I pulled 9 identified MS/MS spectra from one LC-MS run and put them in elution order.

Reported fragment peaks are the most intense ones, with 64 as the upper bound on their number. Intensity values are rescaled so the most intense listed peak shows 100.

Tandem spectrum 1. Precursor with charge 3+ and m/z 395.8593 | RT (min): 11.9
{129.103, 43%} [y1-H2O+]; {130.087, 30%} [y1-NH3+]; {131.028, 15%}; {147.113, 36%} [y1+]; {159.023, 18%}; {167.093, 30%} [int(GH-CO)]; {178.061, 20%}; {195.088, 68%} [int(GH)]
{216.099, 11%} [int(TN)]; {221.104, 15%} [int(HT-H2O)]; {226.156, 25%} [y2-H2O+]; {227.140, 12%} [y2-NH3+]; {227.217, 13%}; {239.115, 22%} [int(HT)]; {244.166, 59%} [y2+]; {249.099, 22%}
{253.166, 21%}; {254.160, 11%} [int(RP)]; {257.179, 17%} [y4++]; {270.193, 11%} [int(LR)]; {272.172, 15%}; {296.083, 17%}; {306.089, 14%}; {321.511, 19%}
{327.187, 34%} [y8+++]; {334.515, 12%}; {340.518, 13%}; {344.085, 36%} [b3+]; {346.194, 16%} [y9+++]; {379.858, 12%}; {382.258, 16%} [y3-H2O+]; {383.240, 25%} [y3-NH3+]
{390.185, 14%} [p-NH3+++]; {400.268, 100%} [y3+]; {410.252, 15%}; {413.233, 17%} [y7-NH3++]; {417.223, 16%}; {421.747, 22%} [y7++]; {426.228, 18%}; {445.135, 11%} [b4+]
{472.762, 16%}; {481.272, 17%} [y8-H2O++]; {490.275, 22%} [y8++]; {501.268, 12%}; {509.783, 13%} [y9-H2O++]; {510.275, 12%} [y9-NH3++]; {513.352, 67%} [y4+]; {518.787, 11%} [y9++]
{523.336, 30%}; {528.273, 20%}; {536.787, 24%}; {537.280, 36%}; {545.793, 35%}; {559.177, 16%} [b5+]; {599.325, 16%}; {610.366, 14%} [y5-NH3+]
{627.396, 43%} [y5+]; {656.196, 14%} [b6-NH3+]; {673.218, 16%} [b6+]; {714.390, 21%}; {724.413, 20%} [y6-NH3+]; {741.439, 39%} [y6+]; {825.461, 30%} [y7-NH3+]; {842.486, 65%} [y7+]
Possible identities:
  C[+45.9877]GHTNNLRPK 90%

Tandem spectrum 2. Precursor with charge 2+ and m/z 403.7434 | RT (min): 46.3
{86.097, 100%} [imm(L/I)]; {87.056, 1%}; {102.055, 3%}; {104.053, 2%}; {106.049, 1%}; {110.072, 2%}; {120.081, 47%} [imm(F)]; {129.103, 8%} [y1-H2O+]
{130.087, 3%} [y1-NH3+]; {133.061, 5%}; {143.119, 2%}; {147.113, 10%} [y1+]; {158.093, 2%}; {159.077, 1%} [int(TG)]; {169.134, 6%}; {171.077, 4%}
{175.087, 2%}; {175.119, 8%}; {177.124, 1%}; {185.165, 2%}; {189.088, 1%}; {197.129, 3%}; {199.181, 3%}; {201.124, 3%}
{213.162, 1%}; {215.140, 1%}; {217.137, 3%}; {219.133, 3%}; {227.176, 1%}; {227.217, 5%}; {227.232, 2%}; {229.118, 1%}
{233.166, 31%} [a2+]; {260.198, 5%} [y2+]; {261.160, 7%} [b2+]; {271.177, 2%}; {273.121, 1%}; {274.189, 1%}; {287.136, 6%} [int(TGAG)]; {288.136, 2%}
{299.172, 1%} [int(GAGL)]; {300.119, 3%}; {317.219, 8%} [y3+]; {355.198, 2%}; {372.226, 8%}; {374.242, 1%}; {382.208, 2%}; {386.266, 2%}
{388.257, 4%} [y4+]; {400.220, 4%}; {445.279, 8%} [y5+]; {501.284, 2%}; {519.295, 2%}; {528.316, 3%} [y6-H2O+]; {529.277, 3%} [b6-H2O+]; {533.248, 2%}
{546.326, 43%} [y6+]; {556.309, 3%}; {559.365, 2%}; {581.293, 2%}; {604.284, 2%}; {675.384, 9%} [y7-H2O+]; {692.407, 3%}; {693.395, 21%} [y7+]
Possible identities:
  LFTGAGLK 99%
Explained intensity: 74%
Stretches of unproven order: none

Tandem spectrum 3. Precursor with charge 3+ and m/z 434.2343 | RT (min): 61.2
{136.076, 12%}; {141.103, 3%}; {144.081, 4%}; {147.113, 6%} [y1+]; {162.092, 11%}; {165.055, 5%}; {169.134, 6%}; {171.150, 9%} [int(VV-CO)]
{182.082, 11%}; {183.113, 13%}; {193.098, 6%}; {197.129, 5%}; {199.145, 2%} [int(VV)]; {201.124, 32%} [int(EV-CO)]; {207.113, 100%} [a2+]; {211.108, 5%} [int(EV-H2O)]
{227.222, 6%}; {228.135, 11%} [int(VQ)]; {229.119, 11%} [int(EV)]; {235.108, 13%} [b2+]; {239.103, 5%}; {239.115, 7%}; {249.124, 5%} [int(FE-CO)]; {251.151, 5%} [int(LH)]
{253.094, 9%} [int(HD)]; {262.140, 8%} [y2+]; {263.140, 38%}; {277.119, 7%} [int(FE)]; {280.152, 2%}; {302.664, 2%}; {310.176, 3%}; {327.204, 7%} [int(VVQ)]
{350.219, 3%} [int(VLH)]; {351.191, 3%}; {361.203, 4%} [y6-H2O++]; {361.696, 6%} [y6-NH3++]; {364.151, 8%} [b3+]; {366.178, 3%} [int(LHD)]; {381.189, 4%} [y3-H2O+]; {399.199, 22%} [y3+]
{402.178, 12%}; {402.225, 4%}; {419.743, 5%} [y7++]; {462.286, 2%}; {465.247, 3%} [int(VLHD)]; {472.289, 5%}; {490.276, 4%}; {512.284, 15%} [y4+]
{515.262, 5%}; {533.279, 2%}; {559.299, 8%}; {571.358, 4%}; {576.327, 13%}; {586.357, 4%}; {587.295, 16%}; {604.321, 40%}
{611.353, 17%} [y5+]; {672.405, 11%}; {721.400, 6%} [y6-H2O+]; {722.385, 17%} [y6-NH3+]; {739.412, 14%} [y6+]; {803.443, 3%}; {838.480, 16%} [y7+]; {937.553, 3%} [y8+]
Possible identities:
  SFEVVQVLHDK 99%
Explained intensity: 58%
Stretches of unproven order: S1-F2

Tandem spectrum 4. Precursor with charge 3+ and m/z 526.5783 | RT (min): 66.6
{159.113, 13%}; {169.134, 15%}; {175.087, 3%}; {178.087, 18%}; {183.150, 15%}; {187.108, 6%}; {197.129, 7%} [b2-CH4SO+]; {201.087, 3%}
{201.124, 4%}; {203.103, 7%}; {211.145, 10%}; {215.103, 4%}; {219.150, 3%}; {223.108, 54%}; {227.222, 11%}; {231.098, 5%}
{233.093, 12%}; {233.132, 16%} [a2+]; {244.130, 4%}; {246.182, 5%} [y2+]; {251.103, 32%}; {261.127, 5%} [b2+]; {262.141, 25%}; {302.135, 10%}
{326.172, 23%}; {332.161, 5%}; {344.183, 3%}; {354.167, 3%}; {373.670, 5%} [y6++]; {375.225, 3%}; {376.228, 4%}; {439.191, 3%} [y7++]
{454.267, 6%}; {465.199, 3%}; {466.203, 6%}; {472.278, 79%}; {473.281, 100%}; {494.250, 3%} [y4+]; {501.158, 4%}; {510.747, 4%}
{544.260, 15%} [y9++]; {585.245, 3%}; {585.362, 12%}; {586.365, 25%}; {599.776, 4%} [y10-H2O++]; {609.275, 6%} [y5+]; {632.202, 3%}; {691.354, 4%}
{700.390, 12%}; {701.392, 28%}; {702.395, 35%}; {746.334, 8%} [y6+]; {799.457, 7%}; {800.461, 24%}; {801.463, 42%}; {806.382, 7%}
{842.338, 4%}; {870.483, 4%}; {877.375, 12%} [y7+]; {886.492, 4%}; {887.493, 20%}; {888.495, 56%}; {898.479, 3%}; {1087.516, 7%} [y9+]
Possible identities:
  M[+15.9949]LTEPIMHDC[+45.9877]VVK 90%
Apparently also in the isolation window: YSVDIPLDK/2 at m/z 525.28, with b2+ 251.10, y2+ 262.14, y3+ 375.23, b4+ 465.20, y4+ 472.28, y5+ 585.36, y6+ 700.39, y7+ 799.46, y8+ 886.49

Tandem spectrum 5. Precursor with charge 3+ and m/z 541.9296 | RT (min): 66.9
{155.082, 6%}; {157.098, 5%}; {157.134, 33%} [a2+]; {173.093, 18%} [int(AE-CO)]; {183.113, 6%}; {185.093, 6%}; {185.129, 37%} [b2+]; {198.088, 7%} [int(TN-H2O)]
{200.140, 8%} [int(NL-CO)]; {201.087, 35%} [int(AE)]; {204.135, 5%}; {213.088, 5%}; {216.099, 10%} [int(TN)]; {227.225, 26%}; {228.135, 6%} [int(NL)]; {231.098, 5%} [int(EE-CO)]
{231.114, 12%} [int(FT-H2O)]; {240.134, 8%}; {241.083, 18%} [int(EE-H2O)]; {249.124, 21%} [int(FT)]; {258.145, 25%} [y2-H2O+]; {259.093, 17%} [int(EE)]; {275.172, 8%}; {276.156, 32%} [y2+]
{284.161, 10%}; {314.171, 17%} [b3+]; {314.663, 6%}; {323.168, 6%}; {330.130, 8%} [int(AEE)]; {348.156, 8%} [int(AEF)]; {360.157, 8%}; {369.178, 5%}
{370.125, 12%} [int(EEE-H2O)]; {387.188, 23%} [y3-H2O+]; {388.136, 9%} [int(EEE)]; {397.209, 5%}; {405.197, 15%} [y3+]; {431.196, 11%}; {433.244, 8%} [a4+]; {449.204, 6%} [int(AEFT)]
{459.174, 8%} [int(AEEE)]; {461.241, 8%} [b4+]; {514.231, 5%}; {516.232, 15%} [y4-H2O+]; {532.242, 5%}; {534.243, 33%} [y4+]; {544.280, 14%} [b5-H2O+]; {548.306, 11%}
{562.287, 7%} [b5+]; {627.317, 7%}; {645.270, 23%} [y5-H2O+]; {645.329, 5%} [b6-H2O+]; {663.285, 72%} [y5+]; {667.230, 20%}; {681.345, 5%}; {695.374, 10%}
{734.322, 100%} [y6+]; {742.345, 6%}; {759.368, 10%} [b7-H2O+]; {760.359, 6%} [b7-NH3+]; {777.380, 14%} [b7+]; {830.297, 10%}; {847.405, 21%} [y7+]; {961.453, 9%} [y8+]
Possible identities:
  IAEFTTNLAEEEEK 99%
Explained intensity: 78%
Stretches of unproven order: I1-A2, E13-K14

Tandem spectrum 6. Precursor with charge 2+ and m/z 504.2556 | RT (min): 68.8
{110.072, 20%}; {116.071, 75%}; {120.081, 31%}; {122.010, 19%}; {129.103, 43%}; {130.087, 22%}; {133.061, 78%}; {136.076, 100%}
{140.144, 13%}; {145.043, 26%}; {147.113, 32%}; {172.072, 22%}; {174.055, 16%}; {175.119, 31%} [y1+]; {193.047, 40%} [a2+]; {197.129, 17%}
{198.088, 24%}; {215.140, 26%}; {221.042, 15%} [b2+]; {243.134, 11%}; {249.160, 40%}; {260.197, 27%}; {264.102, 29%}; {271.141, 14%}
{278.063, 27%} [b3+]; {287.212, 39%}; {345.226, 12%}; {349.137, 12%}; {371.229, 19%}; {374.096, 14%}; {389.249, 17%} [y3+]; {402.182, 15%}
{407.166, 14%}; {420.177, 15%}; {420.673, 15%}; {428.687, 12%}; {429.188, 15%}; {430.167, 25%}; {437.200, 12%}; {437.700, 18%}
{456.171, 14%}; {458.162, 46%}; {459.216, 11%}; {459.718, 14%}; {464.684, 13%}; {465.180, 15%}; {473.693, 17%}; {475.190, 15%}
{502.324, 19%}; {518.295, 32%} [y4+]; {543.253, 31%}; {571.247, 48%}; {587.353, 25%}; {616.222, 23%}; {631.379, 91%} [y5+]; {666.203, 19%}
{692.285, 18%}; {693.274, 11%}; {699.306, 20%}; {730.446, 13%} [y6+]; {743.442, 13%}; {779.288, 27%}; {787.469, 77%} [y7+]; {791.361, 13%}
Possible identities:
  AC[+45.9877]GVLETIR 90%

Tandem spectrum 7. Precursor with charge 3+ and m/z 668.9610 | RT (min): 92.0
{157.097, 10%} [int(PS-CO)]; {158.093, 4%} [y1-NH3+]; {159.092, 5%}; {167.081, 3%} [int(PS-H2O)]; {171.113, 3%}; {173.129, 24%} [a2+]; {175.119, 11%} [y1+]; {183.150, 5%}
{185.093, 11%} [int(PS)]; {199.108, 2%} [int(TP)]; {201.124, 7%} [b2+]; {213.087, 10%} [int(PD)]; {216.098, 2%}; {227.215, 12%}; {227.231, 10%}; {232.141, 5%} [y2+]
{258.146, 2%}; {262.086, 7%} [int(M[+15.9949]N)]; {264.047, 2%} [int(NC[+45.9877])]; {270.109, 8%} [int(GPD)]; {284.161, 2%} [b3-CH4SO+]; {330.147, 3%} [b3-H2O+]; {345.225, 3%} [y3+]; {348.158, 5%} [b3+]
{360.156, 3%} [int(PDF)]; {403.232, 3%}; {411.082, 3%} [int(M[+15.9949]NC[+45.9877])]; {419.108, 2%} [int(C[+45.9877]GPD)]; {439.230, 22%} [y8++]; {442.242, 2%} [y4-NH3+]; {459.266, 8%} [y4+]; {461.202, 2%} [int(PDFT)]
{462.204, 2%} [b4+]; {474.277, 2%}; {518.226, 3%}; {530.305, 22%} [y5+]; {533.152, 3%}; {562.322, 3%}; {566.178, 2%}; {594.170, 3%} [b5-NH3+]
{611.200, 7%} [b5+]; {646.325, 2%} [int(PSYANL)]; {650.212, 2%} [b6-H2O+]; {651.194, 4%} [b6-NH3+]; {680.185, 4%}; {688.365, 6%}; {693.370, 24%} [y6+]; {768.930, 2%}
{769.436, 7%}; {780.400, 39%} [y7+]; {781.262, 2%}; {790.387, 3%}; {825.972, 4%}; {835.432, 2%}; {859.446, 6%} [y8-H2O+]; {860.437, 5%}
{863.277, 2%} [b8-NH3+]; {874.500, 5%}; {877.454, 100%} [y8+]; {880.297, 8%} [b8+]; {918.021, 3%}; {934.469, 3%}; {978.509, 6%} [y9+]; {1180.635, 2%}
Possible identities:
  SLM[+15.9949]NC[+45.9877]GPDFTPSYANLGR 90%
Apparently also in the isolation window: GISPLSLRPANPLGIDIDR/3 at m/z 668.71, with b2+ 171.11, b3+ 258.15, y3+ 403.23, y6+ 688.37, y11+ 1180.64

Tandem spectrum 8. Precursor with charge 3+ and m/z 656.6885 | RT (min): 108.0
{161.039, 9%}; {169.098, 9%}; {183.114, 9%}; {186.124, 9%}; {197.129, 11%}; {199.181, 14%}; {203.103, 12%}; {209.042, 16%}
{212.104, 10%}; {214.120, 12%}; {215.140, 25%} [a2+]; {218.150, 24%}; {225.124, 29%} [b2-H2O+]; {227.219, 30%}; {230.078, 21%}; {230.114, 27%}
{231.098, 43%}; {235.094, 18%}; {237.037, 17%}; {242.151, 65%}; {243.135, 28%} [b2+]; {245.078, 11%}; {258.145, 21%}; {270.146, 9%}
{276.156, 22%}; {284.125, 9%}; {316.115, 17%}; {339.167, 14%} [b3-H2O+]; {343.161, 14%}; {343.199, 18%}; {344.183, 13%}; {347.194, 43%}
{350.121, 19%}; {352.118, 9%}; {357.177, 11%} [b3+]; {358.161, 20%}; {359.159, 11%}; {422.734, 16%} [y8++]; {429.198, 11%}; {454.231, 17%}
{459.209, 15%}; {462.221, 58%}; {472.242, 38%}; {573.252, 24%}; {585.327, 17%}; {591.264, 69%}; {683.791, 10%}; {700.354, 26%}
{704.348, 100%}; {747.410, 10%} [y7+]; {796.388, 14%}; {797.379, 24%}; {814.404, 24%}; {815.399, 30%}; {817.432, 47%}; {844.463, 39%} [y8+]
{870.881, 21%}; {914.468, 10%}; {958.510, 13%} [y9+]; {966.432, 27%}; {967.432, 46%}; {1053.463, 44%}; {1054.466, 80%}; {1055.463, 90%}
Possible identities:
  ELNLAQLEVNPGEGIMLK 90%
Explained intensity: 11%
Stretches of unproven order: E1-L2, L4-V9, G12-K18

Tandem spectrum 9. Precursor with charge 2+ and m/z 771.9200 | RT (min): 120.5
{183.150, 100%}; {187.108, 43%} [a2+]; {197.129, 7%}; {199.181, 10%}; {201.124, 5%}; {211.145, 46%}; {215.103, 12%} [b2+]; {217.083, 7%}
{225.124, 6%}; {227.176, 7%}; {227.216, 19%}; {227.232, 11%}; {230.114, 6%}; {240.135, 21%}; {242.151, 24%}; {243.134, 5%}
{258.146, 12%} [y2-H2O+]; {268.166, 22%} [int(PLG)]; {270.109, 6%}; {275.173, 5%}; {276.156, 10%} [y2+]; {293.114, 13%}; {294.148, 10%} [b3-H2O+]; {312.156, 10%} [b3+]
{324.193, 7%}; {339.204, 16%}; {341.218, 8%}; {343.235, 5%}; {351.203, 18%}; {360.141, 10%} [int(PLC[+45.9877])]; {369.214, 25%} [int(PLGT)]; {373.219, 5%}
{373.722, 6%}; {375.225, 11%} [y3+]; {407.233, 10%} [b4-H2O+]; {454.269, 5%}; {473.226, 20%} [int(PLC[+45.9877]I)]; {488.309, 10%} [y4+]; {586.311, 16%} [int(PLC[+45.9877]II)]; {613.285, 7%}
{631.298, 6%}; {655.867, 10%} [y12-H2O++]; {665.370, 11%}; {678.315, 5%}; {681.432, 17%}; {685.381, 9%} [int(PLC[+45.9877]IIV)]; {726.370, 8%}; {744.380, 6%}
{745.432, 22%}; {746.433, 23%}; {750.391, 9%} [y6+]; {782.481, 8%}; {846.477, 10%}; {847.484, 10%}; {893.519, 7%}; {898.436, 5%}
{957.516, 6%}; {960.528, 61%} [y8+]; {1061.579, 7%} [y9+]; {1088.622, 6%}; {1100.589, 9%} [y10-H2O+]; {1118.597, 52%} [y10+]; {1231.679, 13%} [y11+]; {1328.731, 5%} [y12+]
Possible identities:
  DVPLGTPLC[+45.9877]IIVEK 90%

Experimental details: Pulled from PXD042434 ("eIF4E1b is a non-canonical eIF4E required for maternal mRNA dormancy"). Species sampled: Danio rerio. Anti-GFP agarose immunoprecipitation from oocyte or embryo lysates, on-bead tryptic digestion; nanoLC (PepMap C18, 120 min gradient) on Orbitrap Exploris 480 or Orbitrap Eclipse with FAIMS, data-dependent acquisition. Proteins were subjected to digestion with trypsin. Fragmentation type: HCD.